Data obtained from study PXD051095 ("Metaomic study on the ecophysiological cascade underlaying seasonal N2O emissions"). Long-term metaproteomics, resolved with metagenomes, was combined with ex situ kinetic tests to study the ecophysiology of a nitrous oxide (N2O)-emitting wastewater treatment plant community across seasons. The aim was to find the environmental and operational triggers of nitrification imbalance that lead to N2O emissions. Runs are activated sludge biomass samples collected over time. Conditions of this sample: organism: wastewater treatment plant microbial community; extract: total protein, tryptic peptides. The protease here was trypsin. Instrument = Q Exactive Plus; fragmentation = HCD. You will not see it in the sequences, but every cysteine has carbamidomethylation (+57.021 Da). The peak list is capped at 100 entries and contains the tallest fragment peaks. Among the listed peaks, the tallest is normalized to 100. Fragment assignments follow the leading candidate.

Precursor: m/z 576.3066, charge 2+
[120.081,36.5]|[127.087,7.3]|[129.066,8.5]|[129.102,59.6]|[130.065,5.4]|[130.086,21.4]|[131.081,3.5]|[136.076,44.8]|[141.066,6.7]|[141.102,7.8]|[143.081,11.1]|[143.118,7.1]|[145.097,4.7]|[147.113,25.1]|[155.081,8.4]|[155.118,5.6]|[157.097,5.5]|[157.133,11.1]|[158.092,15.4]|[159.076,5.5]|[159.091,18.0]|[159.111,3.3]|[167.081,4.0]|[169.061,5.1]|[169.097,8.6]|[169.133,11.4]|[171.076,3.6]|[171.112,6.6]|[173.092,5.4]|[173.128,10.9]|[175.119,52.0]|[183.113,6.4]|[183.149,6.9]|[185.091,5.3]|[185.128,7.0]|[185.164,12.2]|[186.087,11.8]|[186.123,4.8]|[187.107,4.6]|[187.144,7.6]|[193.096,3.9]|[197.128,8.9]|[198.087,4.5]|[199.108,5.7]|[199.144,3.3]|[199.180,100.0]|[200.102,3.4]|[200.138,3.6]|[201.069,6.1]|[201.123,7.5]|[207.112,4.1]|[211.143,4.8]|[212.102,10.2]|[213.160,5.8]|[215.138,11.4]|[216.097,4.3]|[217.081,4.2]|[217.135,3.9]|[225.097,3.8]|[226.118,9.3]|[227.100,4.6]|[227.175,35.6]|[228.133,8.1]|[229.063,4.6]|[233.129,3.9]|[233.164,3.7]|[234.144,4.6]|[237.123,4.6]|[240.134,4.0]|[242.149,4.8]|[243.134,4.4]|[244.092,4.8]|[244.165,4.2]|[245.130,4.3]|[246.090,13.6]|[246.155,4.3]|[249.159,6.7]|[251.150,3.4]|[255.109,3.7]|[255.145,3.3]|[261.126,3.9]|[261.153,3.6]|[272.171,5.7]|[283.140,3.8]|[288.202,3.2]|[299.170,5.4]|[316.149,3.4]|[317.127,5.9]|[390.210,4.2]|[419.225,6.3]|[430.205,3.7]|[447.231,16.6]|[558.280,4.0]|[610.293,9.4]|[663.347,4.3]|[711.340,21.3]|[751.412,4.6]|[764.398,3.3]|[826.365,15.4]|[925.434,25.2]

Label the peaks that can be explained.
175.119 y1 +R; 246.155 y2 +A; 390.210 y4 +GS; 447.231 y5 +G; 610.293 y6 +Y; 711.340 y7 +T; 826.365 y8 +D; 925.434 y9 +V; 227.175 b2 +II; 158.092 y1-17; 430.205 y5-17; 199.180 a2; 198.087 internal GSA-18; 216.097 internal GSA; 316.149 internal VDT; 136.076 immonium Y

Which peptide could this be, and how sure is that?
IIVDTYGGSAR
Confidence: 0.99

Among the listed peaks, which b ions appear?
b2.

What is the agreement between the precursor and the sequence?
Theoretical m/z = 576.3064, thus error = +0.4 ppm.

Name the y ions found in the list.
y1, y2, y4, y5, y6, y7, y8 and y9.